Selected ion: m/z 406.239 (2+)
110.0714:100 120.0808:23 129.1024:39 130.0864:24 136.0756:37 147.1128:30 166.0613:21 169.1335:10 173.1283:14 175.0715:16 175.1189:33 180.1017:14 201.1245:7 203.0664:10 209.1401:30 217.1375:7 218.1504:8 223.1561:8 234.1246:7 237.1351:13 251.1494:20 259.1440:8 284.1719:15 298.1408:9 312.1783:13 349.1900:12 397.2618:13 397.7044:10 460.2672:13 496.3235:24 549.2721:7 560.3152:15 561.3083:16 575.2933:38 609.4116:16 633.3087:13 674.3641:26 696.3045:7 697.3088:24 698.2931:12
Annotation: 147.11 = y1 +K | 284.17 = y2 +H | 496.32 = y4 +VL | 609.41 = y5 +L | 203.07 = b2 +DS | 129.10 = y1-18 | 130.09 = y1-17 | 298.14 = b3-18 | 175.07 = a2 | 110.07 = immonium H
Assignment: DSLVLHK, confident
Chemical formula: C36H62N10O11; Share of listed intensity explained: 37%; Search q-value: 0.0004; Neutral mass: 810.463 Da

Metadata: Biological source: Rattus norvegicus. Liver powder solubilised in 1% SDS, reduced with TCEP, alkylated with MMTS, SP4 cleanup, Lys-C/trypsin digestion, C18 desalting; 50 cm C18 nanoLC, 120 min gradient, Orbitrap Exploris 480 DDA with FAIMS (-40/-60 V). Sample conditions: strain: BXH6 recombinant inbred; material: liver; genotype: wild type. The proteins had been digested by trypsin. The instrument was Orbitrap Exploris 480, and the fragmentation method was HCD.